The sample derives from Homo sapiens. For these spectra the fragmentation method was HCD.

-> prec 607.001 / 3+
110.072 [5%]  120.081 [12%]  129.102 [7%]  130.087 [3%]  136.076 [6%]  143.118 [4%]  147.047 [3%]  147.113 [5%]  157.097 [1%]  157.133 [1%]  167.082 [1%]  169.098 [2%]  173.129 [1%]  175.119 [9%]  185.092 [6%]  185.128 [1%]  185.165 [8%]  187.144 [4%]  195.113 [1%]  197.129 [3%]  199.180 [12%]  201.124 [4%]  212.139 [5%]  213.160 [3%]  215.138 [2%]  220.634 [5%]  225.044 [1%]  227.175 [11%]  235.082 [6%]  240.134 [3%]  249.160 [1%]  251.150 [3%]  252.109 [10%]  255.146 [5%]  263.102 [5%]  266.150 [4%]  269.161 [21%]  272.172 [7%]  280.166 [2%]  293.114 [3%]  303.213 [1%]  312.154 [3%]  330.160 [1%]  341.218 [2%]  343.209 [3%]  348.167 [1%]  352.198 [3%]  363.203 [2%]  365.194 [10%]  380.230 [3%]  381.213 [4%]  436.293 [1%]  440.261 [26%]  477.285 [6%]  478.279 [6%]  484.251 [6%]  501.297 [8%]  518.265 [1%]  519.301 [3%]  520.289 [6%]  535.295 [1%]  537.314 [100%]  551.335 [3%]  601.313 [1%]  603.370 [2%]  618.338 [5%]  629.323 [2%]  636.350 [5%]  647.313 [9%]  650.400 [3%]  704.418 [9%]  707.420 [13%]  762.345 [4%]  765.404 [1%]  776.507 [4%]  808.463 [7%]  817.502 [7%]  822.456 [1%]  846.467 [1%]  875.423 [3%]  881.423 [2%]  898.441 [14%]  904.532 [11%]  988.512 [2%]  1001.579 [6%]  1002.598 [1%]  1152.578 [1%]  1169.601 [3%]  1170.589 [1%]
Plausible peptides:
* NHLLGTFDLTGIPPAPR	firm, 99%
Modified residues: none; Calculated monoisotopic mass: 1817.9788 Da; Backbone bonds with an ion: 14 of 16; Taxon: Homo sapiens
Peaks accounted for:
- 537.314: y5
- 440.261: y4
- 269.161: y5^2+
- 898.441: b8
- 707.420: y7
- 120.081: F immonium
- 199.180: internal LL-CO
- 904.532: y9-NH3
- 227.175: internal LL
- 365.194: b3
- 252.109: b2
- 175.119: y1
- 272.172: y2
- 808.463: y8
- 478.279: b4
- 520.289: y5-NH3
- 235.082: b2-NH3
- 263.102: internal FD
- 220.634: y4^2+
- 618.338: b6-H2O
- 110.072: H immonium
- 636.350: b6
- 255.146: y2-NH3
- 266.150: internal PPA
- 187.144: internal LT-CO
- 650.400: y6
- 343.209: y3
- 197.129: internal LT-H2O
- 251.150: internal HL
- 1169.601: b11
- 169.098: internal PA
- 363.203: internal PPAP
- 215.138: internal LT
- 881.423: b8-NH3
- 765.404: b7-H2O
- 348.167: b3-NH3
- 195.113: internal PP
- 1152.578: b11-NH3
- 535.295: b5